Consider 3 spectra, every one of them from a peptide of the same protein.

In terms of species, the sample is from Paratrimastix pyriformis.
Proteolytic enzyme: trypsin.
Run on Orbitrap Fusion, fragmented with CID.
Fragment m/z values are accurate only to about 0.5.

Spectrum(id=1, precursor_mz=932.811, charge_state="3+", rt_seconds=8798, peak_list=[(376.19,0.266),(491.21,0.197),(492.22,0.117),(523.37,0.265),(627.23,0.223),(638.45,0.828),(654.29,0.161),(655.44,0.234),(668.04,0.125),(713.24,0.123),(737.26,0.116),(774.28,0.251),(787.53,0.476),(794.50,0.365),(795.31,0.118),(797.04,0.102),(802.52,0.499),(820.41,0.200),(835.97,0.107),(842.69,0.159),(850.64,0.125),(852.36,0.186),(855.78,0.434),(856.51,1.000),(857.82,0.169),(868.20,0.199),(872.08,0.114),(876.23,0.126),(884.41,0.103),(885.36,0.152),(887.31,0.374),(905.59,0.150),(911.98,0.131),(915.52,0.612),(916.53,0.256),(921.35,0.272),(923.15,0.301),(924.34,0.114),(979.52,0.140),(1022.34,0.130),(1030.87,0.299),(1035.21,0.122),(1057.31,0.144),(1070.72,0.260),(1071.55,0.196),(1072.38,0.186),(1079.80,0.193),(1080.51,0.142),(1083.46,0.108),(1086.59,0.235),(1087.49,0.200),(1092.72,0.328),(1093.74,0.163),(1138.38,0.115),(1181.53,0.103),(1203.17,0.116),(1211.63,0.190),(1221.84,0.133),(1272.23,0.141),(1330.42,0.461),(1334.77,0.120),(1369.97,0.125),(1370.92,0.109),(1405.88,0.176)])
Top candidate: [TMT6plex]-SSAFQTQIELDNFYEGVDFK[TMT6plex] [0.99]
Peak annotations: 638.45 y3+, 855.78 b13++, 794.50 y5+, 1092.72 b8+, 1030.87 b16++, 376.19 y1+ or a2+, 523.37 y2+, 1086.59 y7+, 1087.49 y7+ isotope, 1093.74 b8+ isotope, 905.59 y6-H2O+, 1080.51 b17++, 979.52 b7+, 1221.84 b9+, 668.04 b10++, 1334.77 b10+, 795.31 y5+ isotope

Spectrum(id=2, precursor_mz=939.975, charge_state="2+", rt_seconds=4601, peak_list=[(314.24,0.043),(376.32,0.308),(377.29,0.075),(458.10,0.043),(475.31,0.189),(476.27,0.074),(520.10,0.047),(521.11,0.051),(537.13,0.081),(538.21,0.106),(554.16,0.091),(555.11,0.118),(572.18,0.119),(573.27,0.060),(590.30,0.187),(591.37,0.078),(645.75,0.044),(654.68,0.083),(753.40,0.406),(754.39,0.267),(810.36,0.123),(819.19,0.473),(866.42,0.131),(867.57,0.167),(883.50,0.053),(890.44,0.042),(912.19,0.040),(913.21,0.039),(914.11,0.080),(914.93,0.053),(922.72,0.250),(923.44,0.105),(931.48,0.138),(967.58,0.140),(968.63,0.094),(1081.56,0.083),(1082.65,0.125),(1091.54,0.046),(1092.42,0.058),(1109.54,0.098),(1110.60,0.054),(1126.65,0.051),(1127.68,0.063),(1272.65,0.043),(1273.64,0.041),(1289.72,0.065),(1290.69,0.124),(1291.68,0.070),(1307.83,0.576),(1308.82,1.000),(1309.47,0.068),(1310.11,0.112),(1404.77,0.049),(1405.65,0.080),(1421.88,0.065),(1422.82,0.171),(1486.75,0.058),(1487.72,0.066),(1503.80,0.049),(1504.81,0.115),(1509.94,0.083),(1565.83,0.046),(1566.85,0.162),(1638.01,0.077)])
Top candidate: NQAGSNPENTIYDVK[TMT6plex] [0.99]
Peak annotations: 1307.83 y9+, 819.19 y13++, 753.40 y4+, 376.32 y1+, 475.31 y2+, 590.30 y3+, 967.58 y6+, 866.42 y5+, 1290.69 y9-NH3+, 572.18 b6+, 555.11 b6-NH3+, 1109.54 b11-NH3+, 968.63 y6+ isotope, 554.16 b6-H2O+, 654.68 y9++, 1081.56 y7+, 591.37 y3+ isotope, 377.29 y1+ isotope, 476.27 y2+ isotope, 1291.68 y9-NH3+ isotope, 1487.72 b14-NH3+ isotope, 1486.75 b14-NH3+, 1110.60 b11-NH3+ isotope, 1126.65 b11+, 1503.80 b14+, 1565.83 y12+, 458.10 b5+, 314.24 b3+, 1272.65 b12-NH3+, 1273.64 b12-NH3+ isotope

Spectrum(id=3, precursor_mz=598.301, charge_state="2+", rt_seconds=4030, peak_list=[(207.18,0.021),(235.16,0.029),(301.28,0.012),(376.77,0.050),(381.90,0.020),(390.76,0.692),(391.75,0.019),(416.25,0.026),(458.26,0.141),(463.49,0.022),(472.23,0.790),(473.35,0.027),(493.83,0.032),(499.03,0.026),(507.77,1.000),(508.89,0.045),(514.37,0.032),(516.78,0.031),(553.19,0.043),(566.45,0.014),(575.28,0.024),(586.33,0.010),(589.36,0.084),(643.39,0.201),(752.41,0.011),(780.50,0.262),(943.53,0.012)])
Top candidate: [TMT6plex]-NGLEHYAY [0.99]
Peak annotations: 507.77 b7++, 472.23 b6++, 390.76 b5++, 780.50 b5+, 643.39 b4+, 589.36 parent-H2O++, 553.19 y4+, 514.37 b3+, 235.16 y2-H2O+, 416.25 y3+, 943.53 b6+

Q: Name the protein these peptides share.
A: Luminal-binding protein 4 (PAPYR_3039, A0ABQ8UTB7).

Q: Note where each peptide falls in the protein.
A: NQAGSNPENTIYDVK (188-202), SSAFQTQIELDNFYEGVDFK (406-425), NGLEHYAY (669-676).

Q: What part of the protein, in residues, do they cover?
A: covered=43; length=764 residues; coverage=6%